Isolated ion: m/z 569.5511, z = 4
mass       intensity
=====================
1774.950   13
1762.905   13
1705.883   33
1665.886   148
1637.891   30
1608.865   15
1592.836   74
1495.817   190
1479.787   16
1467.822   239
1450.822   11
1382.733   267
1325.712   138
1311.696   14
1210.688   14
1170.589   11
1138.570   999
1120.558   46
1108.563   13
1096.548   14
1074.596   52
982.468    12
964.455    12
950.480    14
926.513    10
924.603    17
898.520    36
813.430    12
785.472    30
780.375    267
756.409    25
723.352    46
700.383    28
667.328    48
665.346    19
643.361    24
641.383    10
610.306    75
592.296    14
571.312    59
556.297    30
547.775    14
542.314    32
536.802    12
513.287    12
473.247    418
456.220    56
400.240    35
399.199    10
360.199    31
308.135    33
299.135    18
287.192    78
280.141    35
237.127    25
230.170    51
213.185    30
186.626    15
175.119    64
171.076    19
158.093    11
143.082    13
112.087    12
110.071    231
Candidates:
* (tmt)-GP(ox)P(ox)GP(ox)P(ox)GK(tmt)DGLP(ox)GHP(ox)GQR [probable]
Calculated mass: 2274.1759 Da
Matched intensity: 64%
Observed mass: 2274.175 Da
Peak identities: 110.07 -> immonium H, 112.09 -> immonium R-NH3, 143.08 -> internal P(ox)G-CO, 158.09 -> y1-NH3, 171.08 -> internal P(ox)G, 175.12 -> y1, 230.17 -> intact tag, 237.13 -> y4++, 287.19 -> b1, 299.14 -> internal P(ox)GQ, 308.14 -> internal P(ox)GH, 360.20 -> y3, 400.24 -> b2, 456.22 -> y4-NH3, 473.25 -> y4, 513.29 -> b3, 610.31 -> y5, 641.38 -> internal P(ox)P(ox)GK(tmt), 643.36 -> internal P(ox)GK(tmt)D, 665.35 -> b5-H2O, 667.33 -> y6, 700.38 -> internal P(ox)GK(tmt)DG, 756.41 -> internal P(ox)P(ox)GK(tmt)D, 780.38 -> y7, 813.43 -> internal P(ox)P(ox)GK(tmt)DG, 950.48 -> y9, 1210.69 -> b8, 1325.71 -> b9, 1382.73 -> b10, 1467.82 -> a11, 1479.79 -> y12, 1495.82 -> b11, 1592.84 -> y13, 1608.87 -> b12, 1637.89 -> a13, 1665.89 -> b13, 1705.88 -> y14, 1762.91 -> y15

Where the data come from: The sample is from Homo sapiens. Recorded for this sample: material: esophageal biopsy; multiplexed: Barrett's esophagus, paired adjacent normal and non-Barrett's control biopsies. Protein digestion was performed with trypsin. The instrument in this experiment was Q Exactive HF-X. Note that fragments of known charge are reported as if singly charged.